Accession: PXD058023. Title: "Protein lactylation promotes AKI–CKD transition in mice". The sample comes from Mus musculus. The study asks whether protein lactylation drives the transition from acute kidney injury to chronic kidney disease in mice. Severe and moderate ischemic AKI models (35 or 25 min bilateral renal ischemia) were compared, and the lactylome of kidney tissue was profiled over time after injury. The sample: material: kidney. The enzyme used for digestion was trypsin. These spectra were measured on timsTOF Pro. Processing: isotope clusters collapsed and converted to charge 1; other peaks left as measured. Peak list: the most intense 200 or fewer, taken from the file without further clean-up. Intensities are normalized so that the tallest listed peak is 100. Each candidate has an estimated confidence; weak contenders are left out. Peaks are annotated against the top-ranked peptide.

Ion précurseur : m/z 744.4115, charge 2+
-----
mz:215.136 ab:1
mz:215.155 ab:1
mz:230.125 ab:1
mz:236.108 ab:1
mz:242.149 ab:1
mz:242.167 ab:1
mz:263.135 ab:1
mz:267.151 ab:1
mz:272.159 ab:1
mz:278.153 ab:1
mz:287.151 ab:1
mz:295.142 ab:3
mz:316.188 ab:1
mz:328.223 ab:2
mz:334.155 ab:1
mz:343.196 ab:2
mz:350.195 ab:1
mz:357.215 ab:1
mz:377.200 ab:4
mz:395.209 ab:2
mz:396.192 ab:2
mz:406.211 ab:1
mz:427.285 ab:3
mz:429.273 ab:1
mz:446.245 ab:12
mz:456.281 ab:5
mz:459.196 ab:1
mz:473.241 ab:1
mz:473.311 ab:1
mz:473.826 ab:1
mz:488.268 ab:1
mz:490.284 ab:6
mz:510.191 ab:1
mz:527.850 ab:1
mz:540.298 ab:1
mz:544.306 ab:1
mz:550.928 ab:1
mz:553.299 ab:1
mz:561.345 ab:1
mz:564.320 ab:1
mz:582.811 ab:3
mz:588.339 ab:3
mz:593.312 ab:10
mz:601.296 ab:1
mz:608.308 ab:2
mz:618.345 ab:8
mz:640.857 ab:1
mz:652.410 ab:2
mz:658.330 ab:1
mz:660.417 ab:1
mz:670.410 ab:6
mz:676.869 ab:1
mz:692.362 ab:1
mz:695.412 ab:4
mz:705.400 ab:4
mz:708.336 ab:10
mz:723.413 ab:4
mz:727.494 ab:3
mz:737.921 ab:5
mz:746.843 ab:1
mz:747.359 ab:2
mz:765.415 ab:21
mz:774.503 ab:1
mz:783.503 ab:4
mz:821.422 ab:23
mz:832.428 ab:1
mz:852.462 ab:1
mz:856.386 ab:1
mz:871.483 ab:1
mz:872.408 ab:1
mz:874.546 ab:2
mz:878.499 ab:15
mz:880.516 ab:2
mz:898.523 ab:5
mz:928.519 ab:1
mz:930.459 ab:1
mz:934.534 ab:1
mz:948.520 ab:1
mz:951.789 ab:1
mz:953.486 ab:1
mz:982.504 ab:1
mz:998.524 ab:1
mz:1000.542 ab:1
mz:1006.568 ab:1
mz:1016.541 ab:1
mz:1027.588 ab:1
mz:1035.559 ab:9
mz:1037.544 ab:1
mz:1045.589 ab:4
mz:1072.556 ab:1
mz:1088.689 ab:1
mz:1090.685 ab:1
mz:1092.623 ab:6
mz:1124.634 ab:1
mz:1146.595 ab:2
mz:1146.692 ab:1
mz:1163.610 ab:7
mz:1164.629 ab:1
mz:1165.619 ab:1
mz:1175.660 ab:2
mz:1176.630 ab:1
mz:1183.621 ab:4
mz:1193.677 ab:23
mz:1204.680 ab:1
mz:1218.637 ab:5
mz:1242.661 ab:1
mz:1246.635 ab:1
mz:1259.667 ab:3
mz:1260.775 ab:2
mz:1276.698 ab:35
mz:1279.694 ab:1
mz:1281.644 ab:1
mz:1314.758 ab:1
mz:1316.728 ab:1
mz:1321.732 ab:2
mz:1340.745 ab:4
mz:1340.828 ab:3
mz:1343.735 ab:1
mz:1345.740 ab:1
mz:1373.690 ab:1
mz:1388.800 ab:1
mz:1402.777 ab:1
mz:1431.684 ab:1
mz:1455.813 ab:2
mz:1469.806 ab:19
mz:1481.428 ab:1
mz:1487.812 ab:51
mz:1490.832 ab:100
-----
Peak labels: 377.200 [y3 +TEK], 490.284 [y4 +L], 618.345 [y5 +Q], 765.415 [y6 +F], 878.499 [y7 +L], 1092.623 [y8 +K(hib)], 1193.677 [y9 +T], 1340.745 [y10 +F], 295.142 [b2 +FF], 396.192 [b3 +T], 723.413 [b5 +K(hib)L], 998.524 [b7 +FQ], 1175.660 [y9-H2O], 588.339 [y9-H2O++], 705.400 [b5-H2O], 852.462 [b6-H2O], 267.151 [a2], 695.412 [a5], 1487.812 [parent], 343.196 [internal-QLT], 429.273 [internal-TK(hib)L]
Best candidate: FFTK(hib)LFQLTEK
Assignment confidence: 90%
Alternative assignments: -
PTMs: hydroxyisobutyrylation on K4 | Calculated mass: 1486.8072 Da | Precursor mass error: +0.9 ppm | Cleavages seen: 8 of 10 | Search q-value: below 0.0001 | Protein match: E3 ubiquitin-protein ligase UBR4 (Ubr4, A2AN08) | Residues: 1429-1439 | Observed mass: 1486.808 Da